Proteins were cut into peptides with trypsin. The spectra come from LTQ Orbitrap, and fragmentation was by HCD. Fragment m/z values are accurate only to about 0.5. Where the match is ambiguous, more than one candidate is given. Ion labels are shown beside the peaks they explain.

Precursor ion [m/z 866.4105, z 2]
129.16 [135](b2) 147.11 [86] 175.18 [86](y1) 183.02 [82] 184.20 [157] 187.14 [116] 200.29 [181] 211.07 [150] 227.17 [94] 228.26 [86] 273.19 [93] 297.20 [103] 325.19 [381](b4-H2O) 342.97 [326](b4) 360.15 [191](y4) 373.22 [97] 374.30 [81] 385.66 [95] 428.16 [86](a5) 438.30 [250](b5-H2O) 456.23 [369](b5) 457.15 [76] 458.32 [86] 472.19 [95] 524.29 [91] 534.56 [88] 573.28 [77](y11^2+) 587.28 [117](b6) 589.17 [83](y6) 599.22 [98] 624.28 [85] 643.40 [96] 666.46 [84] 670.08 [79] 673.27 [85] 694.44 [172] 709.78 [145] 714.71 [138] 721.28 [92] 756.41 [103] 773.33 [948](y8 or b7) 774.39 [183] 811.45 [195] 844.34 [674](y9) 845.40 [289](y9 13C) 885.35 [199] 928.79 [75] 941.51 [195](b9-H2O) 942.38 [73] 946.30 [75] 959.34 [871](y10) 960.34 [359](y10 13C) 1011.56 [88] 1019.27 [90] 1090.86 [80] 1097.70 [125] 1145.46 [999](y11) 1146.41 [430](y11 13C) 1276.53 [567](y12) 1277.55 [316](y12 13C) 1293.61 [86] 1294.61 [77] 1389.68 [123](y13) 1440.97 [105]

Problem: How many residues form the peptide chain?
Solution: 17 residues.

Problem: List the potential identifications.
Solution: GALTLMWDAPSNDGGAR [secure, 99%]